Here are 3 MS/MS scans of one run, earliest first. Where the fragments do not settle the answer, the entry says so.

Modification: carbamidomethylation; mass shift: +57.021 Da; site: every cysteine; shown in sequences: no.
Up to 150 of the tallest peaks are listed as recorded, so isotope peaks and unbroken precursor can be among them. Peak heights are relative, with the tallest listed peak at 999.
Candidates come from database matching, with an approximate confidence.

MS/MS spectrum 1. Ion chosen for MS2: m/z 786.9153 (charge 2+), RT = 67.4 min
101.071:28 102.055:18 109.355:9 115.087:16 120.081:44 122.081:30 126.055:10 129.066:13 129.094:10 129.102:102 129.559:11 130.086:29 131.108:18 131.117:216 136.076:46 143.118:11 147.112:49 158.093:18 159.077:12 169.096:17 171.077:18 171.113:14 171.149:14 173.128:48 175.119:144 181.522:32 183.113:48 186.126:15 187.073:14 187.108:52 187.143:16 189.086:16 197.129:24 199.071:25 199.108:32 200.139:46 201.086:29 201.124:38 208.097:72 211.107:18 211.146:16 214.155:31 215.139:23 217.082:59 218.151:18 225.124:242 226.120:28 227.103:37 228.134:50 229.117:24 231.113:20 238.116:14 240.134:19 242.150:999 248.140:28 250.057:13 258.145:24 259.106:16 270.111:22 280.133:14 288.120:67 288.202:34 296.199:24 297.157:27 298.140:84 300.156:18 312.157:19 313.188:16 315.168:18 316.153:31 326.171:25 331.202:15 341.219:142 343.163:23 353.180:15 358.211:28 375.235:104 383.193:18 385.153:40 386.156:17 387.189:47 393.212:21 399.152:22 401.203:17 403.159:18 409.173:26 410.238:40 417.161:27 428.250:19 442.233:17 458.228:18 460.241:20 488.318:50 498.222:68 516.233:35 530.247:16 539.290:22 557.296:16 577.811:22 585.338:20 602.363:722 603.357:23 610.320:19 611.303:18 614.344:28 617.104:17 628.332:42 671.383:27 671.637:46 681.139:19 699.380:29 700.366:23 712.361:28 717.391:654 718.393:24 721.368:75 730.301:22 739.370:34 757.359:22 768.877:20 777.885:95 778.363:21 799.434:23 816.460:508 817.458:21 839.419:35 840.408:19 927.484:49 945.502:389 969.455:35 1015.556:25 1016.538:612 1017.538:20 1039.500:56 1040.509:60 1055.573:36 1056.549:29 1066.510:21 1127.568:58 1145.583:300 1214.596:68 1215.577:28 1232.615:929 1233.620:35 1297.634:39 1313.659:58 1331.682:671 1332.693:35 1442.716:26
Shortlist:
  LQVSEAEVN[Deamidated]NISIR 95%
Explained peaks: imm Q = 101.07; imm E = 102.06; y_1-NH3 = 158.09; VS-H2O internal = 169.10; IS-CO internal = 173.13; y_1 = 175.12; IS-H2O internal = 183.11; VS internal = 187.11; SE-CO internal = 189.09; SE-H2O internal = 199.07; QV-CO internal = 200.14; EA internal = 201.09; IS internal = 201.12; EV-H2O internal = 211.11; a_2 = 214.16; SE internal = 217.08; b_2-NH3 = 225.12; QV internal = 228.13; EV internal = 229.12; b_2 = 242.15; SEA-H2O internal = 270.11; SEA internal = 288.12; y_2 = 288.20; QVS-H2O internal = 297.16; VSE-H2O internal = 298.14; AEV internal = 300.16; QVS internal = 315.17; VSE internal = 316.15; b_3 = 341.22; N[Deamidated]NI internal = 343.16; y_3-NH3 = 358.21; y_3 = 375.24; VSEA internal = 387.19; b_4-H2O = 410.24; SEAE internal = 417.16; b_4 = 428.25; VN[Deamidated]NI internal = 442.23; y_4 = 488.32; b_5 = 557.30; y_5-NH3 = 585.34; y_5 = 602.36; b_6-H2O = 610.32; b_6-NH3 = 611.30; b_6 = 628.33; y_6-H2O = 699.38; y_6-NH3 = 700.37; y_6 = 717.39; y_6+i = 718.39; y_13-H2O^2 = 721.37; b_7-H2O = 739.37; y_7-NH3 = 799.43; y_7 = 816.46; y_7+i = 817.46; b_8-NH3 = 839.42; y_8-H2O = 927.48; y_8 = 945.50; y_9 = 1016.54; y_9+i = 1017.54; y_10-H2O = 1127.57; y_10 = 1145.58; y_11-H2O = 1214.60; y_11-NH3 = 1215.58; y_11 = 1232.62; y_11+i = 1233.62; y_12 = 1331.68; y_12+i = 1332.69; y_13-NH3 = 1442.72

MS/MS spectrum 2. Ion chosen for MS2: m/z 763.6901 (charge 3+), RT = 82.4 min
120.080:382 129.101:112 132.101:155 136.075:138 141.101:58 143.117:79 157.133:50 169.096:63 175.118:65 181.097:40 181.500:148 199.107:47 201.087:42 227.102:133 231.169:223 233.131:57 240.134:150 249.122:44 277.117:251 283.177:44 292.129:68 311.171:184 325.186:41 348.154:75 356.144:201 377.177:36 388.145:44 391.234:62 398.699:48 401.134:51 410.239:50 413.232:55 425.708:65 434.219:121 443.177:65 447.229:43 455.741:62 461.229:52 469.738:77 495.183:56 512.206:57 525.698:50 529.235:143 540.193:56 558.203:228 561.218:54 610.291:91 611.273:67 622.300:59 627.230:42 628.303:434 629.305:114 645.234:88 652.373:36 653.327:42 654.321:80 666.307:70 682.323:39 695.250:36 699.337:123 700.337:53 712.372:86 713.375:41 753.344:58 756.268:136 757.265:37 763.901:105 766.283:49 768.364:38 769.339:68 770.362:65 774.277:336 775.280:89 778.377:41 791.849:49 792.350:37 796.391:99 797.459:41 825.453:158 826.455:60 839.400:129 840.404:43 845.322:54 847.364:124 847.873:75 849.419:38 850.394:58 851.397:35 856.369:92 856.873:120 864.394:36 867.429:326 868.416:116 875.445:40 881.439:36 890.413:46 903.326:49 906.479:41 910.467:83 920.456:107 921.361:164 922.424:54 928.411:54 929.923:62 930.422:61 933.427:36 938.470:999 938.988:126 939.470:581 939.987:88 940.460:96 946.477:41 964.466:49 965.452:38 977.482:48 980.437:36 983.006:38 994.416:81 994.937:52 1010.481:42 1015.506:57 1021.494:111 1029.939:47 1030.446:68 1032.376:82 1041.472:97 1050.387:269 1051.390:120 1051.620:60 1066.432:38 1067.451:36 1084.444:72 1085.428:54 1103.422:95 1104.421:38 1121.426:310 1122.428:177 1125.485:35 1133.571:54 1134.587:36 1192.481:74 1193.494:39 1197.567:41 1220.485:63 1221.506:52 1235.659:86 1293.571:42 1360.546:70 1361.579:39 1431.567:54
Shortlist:
  GN[Deamidated]NNKVPAAAPEESDSEFEAVI 45%
  GNN[Deamidated]NKVPAAAPEESDSEFEAVI 30%
  GNNN[Deamidated]KVPAAAPEESDSEFEAVI 20%
Explained peaks (first sequence): imm F = 120.08; y_1 = 132.10; y_2 = 231.17; PAA internal = 240.13; PAAA internal = 311.17; FEA internal = 348.15; PEE internal = 356.14; b_8^2 = 398.70; b_4 = 401.13; y_4-H2O = 413.23; b_9-NH3^2 = 425.71; b_9^2 = 434.22; PEES internal = 443.18; b_10-NH3^2 = 461.23; b_10^2 = 469.74; b_5-NH3 = 512.21; b_5 = 529.24; PEESD internal = 558.20; b_6-H2O = 610.29; b_6-NH3 = 611.27; b_6 = 628.30; b_6+i = 629.31; PEESDS internal = 645.23; b_8-H2O = 778.38; b_16^2 = 791.85; b_16^2+i = 792.35; b_8 = 796.39; b_17-H2O^2 = 847.36; b_17-H2O^2+i = 847.87; b_9-H2O = 849.42; b_9-NH3 = 850.39; b_9-NH3+i = 851.40; b_17^2 = 856.37; b_17^2+i = 856.87; b_9 = 867.43; a_10 = 910.47; b_10-H2O = 920.46; b_10 = 938.47; b_10+i = 939.47; b_19^2 = 994.42; b_20^2 = 1029.94; b_20^2+i = 1030.45; y_10 = 1125.49

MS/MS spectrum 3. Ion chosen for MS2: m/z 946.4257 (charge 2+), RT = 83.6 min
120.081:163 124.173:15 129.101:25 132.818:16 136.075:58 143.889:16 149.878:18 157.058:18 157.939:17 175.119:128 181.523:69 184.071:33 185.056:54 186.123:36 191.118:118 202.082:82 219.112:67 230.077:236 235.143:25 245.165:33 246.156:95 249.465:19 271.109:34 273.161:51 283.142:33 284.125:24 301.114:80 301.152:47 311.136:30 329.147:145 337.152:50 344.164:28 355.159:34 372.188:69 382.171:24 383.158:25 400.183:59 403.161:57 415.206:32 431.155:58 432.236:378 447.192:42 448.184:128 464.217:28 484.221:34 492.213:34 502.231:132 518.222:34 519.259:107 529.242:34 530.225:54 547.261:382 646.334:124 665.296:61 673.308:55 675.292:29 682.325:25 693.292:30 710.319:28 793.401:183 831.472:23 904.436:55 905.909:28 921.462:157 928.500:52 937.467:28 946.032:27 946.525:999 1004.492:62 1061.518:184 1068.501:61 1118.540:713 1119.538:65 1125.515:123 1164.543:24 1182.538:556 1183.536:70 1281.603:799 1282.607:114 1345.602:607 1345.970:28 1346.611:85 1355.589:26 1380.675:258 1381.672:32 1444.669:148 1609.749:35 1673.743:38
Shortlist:
  FAN[Deamidated]NVYGGM[Oxidation]QFVDWAR 65%
  FANN[Deamidated]VYGGM[Oxidation]QFVDWAR 30%
Explained peaks (first sequence): imm F = 120.08; imm Y = 136.08; y_1 = 175.12; a_2 = 191.12; N[Deamidated]N-CO internal = 202.08; b_2 = 219.11; N[Deamidated]N internal = 230.08; y_2 = 246.16; AN[Deamidated]N internal = 301.11; N[Deamidated]NV internal = 329.15; AN[Deamidated]NV internal = 400.18; y_3-NH3 = 415.21; b_4-NH3 = 431.16; y_3 = 432.24; b_4 = 448.18; N[Deamidated]NVY internal = 492.21; a_5 = 519.26; b_5-H2O = 529.24; b_5-NH3 = 530.23; b_5 = 547.26; y_5 = 646.33; y_11^2 = 673.31; a_6 = 682.33; b_6-NH3 = 693.29; b_6 = 710.32; y_6 = 793.40; y_7-NH3 = 904.44; y_7 = 921.46; y_8-CH4SO = 1004.49; y_9-CH4SO = 1061.52; y_8 = 1068.50; y_10-CH4SO = 1118.54; y_10-CH4SO+i = 1119.54; y_9 = 1125.52; y_10-H2O = 1164.54; y_10 = 1182.54; y_10+i = 1183.54; y_11-CH4SO = 1281.60; y_11-CH4SO+i = 1282.61; b_12 = 1345.60; b_12+i = 1346.61; y_12-CH4SO = 1380.68; y_12-CH4SO+i = 1381.67; y_12 = 1444.67; y_14-CH4SO = 1609.75; y_14 = 1673.74

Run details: The sample was obtained from Lathyrus oleraceus. Experimental condition: material: chloroplast membrane fraction; extract: sucrose gradient membrane fraction, in-gel tryptic digest. The proteins underwent trypsin digestion. Instrument = Orbitrap Eclipse.